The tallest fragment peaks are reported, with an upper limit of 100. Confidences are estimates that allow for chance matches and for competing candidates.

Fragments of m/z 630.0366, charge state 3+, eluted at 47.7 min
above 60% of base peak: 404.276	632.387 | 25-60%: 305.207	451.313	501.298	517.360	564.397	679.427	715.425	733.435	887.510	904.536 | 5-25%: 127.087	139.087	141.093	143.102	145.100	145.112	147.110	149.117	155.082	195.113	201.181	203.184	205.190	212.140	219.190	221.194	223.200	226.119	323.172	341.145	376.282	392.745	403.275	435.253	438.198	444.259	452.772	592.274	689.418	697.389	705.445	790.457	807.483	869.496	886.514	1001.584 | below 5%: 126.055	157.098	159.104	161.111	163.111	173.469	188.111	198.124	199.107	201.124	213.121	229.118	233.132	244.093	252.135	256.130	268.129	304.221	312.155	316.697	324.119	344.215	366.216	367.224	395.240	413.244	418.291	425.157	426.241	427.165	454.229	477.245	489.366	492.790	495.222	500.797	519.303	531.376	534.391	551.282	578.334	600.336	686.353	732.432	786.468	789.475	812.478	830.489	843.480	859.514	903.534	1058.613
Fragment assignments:
404.276,b1
632.387,b3
887.510,b6
501.298,y6++
451.313,y1
904.536,y5
733.435,b4
564.397,y2
517.360,b2
679.427,y3
715.425,b4-H2O
155.082,internal PG
341.145,internal PQD
438.198,internal PPQD
452.772,y5++
376.282,a1
127.087,internal PG-CO
790.457,y4-NH3
869.496,b6-H2O
226.119,internal PQ
807.483,y4
323.172,internal PPQ
195.113,internal PP
444.259,y5-NH3++
705.445,a4
1001.584,y6
229.118,internal LD
830.489,b5
1058.613,y7
395.240,y4-H2O++
489.366,a2
859.514,a6
252.135,internal PGP
454.229,internal PQDL
789.475,y4-H2O
198.124,internal PQ-CO
492.790,y6-NH3++
578.334,y8++
256.130,internal TPG
477.245,internal PGPPQ
812.478,b5-H2O
551.282,internal PPQDL
199.107,internal TP
244.093,internal QD
201.124,internal LD-CO
Best match: [+304.2054]-VLDTPGPPQDLK[+304.2054], probability 0.99
Chemical formula: C71[13C]14H142N20[15N]2O25 | Monoisotopic mass: 1887.0927 Da | Intensity explained: 72% | Order taken from the database: none

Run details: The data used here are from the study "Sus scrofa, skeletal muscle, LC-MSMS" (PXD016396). Material from Sus scrofa domesticus was analysed. Experimental condition: run type: fraction series; strain: Duroc x Landrace x Large White crossbred; material: longissimus dorsi skeletal muscle; multiplexed diets: control (1.31% lysine), lysine deficiency (0.83% lysine), lysine rescue, pooled reference; fraction: 12. Proteins were digested with trypsin. Note that the data were acquired on Orbitrap Fusion with HCD fragmentation.